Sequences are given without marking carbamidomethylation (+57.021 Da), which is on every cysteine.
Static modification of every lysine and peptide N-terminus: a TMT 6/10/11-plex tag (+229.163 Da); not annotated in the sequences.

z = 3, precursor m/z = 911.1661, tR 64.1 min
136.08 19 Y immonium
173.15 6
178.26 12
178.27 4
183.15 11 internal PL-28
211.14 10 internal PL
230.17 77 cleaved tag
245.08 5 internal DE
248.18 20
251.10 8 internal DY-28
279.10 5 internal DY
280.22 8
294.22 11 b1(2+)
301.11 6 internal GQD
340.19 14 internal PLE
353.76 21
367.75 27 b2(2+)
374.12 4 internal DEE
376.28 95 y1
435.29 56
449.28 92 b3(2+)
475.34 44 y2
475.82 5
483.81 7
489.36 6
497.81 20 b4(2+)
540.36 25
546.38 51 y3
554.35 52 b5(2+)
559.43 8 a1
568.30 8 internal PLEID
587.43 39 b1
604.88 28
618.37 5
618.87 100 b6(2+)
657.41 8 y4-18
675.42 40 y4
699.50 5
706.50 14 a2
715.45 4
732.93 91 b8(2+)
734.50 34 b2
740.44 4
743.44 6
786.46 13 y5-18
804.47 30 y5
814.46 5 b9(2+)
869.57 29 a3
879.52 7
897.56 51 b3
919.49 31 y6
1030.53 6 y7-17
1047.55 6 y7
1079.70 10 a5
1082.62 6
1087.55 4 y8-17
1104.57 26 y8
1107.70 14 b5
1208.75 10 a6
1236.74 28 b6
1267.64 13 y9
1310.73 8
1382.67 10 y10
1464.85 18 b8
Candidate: KFYPLEIDYGQDEEAVK (99%)
Modified residues: only the fixed ones
Elemental formula: C118[13C]12H198N23[15N]3O37
Calculated monoisotopic mass: 2730.4725 Da
Precursor mass error: +1.5 ppm
Matched intensity: 83%
Measured neutral mass: 2730.476 Da

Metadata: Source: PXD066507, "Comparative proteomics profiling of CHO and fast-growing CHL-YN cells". The sample was sourced from Cricetulus griseus. Experimental condition: tmt channels: CHO-K1-IgG cells, CHL-YN-IgG cells, lung tissue (triplicates); fraction: 12. The proteins were cleaved with trypsin. Instrument = Orbitrap Fusion Lumos; fragmentation = HCD.